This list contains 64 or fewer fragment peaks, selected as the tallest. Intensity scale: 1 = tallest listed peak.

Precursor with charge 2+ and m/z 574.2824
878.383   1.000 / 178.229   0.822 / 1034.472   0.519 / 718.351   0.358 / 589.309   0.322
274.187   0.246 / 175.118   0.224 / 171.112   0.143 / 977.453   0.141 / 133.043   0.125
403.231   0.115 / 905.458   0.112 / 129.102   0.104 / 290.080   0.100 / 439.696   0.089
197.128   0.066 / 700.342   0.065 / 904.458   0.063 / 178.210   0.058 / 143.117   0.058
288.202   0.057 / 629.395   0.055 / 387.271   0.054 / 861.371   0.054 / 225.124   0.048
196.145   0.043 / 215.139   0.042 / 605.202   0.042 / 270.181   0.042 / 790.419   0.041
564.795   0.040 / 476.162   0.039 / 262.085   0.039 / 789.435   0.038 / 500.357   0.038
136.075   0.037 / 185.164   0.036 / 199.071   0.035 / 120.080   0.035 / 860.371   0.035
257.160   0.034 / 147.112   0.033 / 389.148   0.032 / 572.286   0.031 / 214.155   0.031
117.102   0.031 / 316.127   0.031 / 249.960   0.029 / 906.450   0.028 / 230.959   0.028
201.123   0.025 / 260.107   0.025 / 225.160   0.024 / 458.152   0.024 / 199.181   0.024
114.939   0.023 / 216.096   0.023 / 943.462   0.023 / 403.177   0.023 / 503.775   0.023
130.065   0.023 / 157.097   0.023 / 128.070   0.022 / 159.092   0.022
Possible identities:
- LGVC[Carbamidomethyl]EWEVR [very high]
PTMs: carbamidomethylation on C4
Theoretical neutral mass: 1146.5492 Da
Precursor error: +0.9 ppm
Intensity explained: 65%
Bonds covered: 8 of 8
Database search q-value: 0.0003
Fragment ions: 129.102: internal GV-CO; 133.043: C(cam) immonium; 143.117: a2+; 157.097: internal GV; 159.092: W immonium; 171.112: b2+; 175.118: y1+; 257.160: y2-NH3+; 260.107: internal VC[Carbamidomethyl]; 262.085: internal C[Carbamidomethyl]E-CO; 270.181: b3+; 274.187: y2+; 290.080: internal C[Carbamidomethyl]E; 316.127: internal EW; 389.148: internal VC[Carbamidomethyl]E; 403.231: y3+; 439.696: y6++; 458.152: internal C[Carbamidomethyl]EW-H2O; 476.162: internal C[Carbamidomethyl]EW; 572.286: y4-NH3+; 589.309: y4+; 605.202: internal C[Carbamidomethyl]EWE; 700.342: y5-H2O+; 718.351: y5+; 860.371: y6-H2O+; 878.383: y6+; 977.453: y7+; 1034.472: y8+

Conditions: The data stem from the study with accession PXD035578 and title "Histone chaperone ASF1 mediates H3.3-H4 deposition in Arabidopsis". The sample originates from Arabidopsis thaliana. Conditions of this sample: strain: Col-0; method: IP-MS, 140 min gradient, Orbitrap. Proteolysis was carried out with trypsin. Acquired with HCD fragmentation.